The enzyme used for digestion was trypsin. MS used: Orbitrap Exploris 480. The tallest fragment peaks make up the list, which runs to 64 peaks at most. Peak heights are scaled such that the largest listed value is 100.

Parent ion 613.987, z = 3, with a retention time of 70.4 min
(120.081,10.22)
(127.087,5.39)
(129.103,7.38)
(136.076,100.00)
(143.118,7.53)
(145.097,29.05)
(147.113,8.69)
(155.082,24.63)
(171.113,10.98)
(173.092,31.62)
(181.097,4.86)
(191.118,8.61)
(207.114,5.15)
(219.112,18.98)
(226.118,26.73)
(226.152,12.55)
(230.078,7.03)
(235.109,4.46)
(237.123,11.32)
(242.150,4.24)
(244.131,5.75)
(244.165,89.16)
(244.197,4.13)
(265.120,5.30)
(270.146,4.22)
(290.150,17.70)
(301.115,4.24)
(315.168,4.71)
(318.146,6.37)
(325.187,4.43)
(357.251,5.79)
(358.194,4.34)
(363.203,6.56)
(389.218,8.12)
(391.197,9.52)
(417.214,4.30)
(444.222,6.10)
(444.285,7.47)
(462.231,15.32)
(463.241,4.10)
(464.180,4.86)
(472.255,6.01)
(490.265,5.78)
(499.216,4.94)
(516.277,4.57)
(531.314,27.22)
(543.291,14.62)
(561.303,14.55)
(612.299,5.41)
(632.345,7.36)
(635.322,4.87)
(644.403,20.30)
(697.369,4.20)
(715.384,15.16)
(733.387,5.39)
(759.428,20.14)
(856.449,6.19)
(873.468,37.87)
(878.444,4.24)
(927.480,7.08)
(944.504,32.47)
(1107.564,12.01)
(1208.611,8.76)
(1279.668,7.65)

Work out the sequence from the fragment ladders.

Precursor (3+) at m/z 613.987: neutral mass 1838.939 Da.

We read the y series from the C-terminus, starting from water plus a proton (19.018):
y1 147.113: +128.095 = K
y2 244.165: +97.052 = P
y3 357.251: +113.086 = L/I
y4 444.285: +87.034 = S
y5 531.314: +87.029 = S
y6 644.403: +113.089 = L/I
y7 759.428: +115.025 = D
y8 873.468: +114.040 = N
y9 944.504: +71.036 = A
y10 1107.564: +163.060 = Y
y11 1208.611: +101.047 = T
y12 1279.668: +71.057 = A
MH+ minus the last y ion: 560.28 = a gap (residues unknown)

Start at 1.007 (a proton) and follow the b series from the N-terminus:
b2 173.092: +172.085 = a gap that could be A + T
b3 244.131: +71.039 = A
b4 391.197: +147.066 = F
b5 462.231: +71.034 = A
b6 561.303: +99.072 = V
b7 632.345: +71.042 = A
b8 733.387: +101.042 = T

These steps get as far as [172.085 Da]AFAVATYANDLSSLPK, leaving the gaps open. Read L as L or I.

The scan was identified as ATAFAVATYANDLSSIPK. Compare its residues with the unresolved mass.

Gap 172.085 -> AT (172.085)
Its calculated mass is 1838.941 Da, and the precursor gives 1838.939.

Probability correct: 99%
Ion assignments: 136.08 = Y immonium, 244.17 = y2, 873.47 = y8, 944.50 = y9, 173.09 = b2, 145.10 = a2, 531.31 = y5, 226.12 = b3-18, 155.08 = b2-18, 644.40 = y6, 759.43 = y7, 219.11 = internal-AF, 290.15 = internal-AFA, 462.23 = b5, 715.38 = b8-18, 543.29 = b6-18, 561.30 = b6, 1107.56 = y10, 237.12 = internal-TY-28, 171.11 = internal-AV, 120.08 = F immonium, 391.20 = b4, 1208.61 = y11, 147.11 = y1, 191.12 = internal-AF-28, 389.22 = internal-AFAV, 1279.67 = y12, 143.12 = internal-AV-28, 444.29 = y4, 129.10 = y1-18, 632.35 = b7, 927.48 = y9-17, 230.08 = internal-ND, 363.20 = a4, 856.45 = y8-17, 444.22 = b5-18, 357.25 = y3, 244.13 = b3, 733.39 = b8, 265.12 = internal-TY, 207.11 = internal-YA-28, 464.18 = internal-YAND, 235.11 = internal-YA, 242.15 = internal-AVA, 301.12 = internal-AND, 878.44 = b9-18